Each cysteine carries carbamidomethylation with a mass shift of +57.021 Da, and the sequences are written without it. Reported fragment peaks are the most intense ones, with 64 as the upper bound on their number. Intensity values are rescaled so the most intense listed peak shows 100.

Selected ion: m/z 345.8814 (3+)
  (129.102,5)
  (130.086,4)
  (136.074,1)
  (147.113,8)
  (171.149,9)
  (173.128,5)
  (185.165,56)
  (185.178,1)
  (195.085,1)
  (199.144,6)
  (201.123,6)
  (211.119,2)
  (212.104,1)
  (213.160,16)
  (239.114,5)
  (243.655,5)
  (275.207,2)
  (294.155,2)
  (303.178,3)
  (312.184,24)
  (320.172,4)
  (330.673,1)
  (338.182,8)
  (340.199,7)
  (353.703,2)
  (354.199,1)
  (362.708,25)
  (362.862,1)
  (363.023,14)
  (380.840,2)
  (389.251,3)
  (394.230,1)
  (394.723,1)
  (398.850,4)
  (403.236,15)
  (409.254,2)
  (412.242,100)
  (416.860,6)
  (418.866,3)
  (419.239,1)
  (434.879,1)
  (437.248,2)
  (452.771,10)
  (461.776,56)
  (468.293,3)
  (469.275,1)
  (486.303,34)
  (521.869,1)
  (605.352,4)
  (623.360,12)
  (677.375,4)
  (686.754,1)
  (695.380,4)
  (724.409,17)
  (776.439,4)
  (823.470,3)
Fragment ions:
- 129.102: y1-H2O
- 130.086: y1-NH3
- 147.113: y1
- 171.149: VV-CO internal
- 173.128: VT-CO internal
- 185.165: a2
- 199.144: VV internal
- 201.123: VT internal
- 211.119: TH-CO internal
- 212.104: PN internal
- 213.160: b2
- 239.114: TH internal
- 243.655: y4++
- 275.207: y2
- 312.184: y5++
- 320.172: VTH-H2O internal
- 338.182: VTH internal
- 340.199: PNK internal
- 353.703: y6-H2O++
- 362.708: y6++
- 389.251: y3
- 403.236: y7-H2O++
- 412.242: y7++
- 437.248: VVTH internal
- 452.771: y8-H2O++
- 461.776: y8++
- 468.293: y4-H2O
- 469.275: y4-NH3
- 486.303: y4
- 623.360: y5
- 724.409: y6
- 823.470: y7
Rank 1: LVVTHPNKK
P(correct): 99%
PTMs: none
Formula: C47H82N14O12
Calculated mass: 1034.6237 Da
Precursor mass error: -1.2 ppm
Bonds covered: 8 of 8
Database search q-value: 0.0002
Protein: RNA-binding post-transcriptional regulator cip1 (cip1, O42923)
Residues: 382-390
Taxon: Schizosaccharomyces pombe
Residues whose order the peaks leave open: none

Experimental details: This sample is of Schizosaccharomyces pombe origin. The proteins were cleaved with trypsin. MS2 spectra: HCD, acquired on LTQ Orbitrap Elite.